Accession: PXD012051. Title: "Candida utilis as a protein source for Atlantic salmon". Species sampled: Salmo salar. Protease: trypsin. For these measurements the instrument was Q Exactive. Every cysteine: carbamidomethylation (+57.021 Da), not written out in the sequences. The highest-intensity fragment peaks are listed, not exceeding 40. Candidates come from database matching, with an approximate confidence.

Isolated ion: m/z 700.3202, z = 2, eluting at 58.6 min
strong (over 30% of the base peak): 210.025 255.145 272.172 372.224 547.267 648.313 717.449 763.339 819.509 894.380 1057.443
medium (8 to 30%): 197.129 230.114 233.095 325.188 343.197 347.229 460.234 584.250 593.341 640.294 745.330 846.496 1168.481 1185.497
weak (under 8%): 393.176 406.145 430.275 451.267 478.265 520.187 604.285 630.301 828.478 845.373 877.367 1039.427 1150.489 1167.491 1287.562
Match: LTQYMDTSGMPR
How sure: secure, 99%
Alternative assignments: n/a
PTMs: none; Chemical formula: C58H94N16O20S2; Calculated mass: 1398.6272 Da; Precursor error: -0.9 ppm; Matched intensity: 67%; Cleavages seen: 8 of 11; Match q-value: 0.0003; Order not fixed by the main ion series: L1-T2, G9-M10, P11-R12
Ion assignments: 272.17 = y2, 460.23 = y4, 547.27 = y5, 648.31 = y6, 763.34 = y7, 894.38 = y8, 1057.44 = y9, 1185.50 = y10, 343.20 = b3, 255.15 = y2-NH3, 630.30 = y6-H2O, 745.33 = y7-H2O, 1039.43 = y9-H2O, 1167.49 = y10-H2O, 1168.48 = y10-NH3, 584.25 = y10-H2O²⁺, 197.13 = b2-H2O, 325.19 = b3-H2O, 230.11 = int TQ, 393.18 = int TQY